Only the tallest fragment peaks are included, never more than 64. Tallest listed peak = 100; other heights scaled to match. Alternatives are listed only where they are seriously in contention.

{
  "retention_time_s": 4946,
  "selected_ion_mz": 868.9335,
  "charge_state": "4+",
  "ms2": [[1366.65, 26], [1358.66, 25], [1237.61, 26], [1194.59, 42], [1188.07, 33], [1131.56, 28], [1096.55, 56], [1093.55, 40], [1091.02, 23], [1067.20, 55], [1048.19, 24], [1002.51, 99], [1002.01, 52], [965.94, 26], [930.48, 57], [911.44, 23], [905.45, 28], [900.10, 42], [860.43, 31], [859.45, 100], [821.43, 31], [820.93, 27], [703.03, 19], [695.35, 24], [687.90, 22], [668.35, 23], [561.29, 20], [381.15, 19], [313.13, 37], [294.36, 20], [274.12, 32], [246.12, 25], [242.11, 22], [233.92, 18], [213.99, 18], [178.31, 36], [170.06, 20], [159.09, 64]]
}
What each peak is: y5 (561.29), y9 (859.45), y10 +A (930.48), y11 +Y (1093.55), y12 +T (1194.59), y16^2 (820.93), y19^2 +PQH (1002.01), y19^3 (668.35), y22^2 +DEQ (1188.07), y23^2 +V (1237.61), b2 +WS (274.12), b3-H2O (313.13), a2 (246.12), int. SGP (242.11), W immonium (159.09), y16^2 iso1 (821.43), y19^2 iso1 (1002.51)
Plausible peptides:
  WSGPLSLQEVDEQPQHPLHVTYAGAAVDELGK picked at isotope +1 60%
  WSGPLSLQ(deam)EVDEQPQHPLHVTYAGAAVDELGK 25%
The 1 Da shift has two readings: isotope or deamidation.
Protein: Phosphatidylethanolamine-binding protein 1 (PEBP1, P30086) | Species: Homo sapiens | Neutral mass: 3471.705 Da (M+1 peak)

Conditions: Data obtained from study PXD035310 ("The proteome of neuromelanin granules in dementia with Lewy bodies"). Sample organism: Homo sapiens. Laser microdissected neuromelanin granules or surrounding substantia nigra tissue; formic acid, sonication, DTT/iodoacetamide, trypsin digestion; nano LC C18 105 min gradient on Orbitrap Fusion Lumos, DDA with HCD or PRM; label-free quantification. The proteins underwent trypsin digestion. Recorded with HCD fragmentation (instrument: Orbitrap Fusion Lumos).